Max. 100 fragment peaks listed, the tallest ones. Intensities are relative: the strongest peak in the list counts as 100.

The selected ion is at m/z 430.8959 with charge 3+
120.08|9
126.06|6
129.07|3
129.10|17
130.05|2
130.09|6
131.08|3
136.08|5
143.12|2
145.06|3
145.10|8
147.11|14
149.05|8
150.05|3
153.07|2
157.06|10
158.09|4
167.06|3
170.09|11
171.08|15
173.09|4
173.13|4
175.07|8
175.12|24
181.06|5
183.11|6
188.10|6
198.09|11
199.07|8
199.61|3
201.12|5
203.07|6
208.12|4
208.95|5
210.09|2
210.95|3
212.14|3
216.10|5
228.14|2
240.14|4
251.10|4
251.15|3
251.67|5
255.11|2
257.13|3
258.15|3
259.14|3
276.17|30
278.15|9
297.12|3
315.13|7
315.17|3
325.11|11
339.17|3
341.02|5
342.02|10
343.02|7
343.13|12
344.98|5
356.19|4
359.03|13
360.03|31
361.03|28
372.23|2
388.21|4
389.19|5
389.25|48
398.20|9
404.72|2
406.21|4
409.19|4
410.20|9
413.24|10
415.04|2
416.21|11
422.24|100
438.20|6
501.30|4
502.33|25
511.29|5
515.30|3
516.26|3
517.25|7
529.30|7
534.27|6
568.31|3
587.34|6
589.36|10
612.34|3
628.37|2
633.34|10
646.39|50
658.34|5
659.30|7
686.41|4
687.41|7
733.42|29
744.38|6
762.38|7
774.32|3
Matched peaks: y1-H2O+ at 129.10, y1-NH3+ at 130.09, y1+ at 147.11, b2-NH3+ at 183.11, b4-H2O++ at 199.61, y2+ at 278.15, b3+ at 315.17, y3-NH3+ at 389.19, b4-H2O+ at 398.20, y3+ at 406.21, b4+ at 416.21, a5+ at 501.30, b5-H2O+ at 511.29, y4-H2O+ at 516.26, y4-NH3+ at 517.25, b5+ at 529.30, y4+ at 534.27, y5+ at 633.34, b6+ at 658.34, y6-H2O+ at 744.38, y6+ at 762.38
Interpretation: KADTIEVQQMK [probable, 90%]
PTMs: none
Calculated monoisotopic mass: 1289.6649 Da
Bond coverage: 8 of 10
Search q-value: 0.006
Measured neutral mass: 1289.666 Da
Residues the ladder does not order: K1-D3

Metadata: The sample was digested using trypsin. Mass spectrometer used: Q Exactive HF.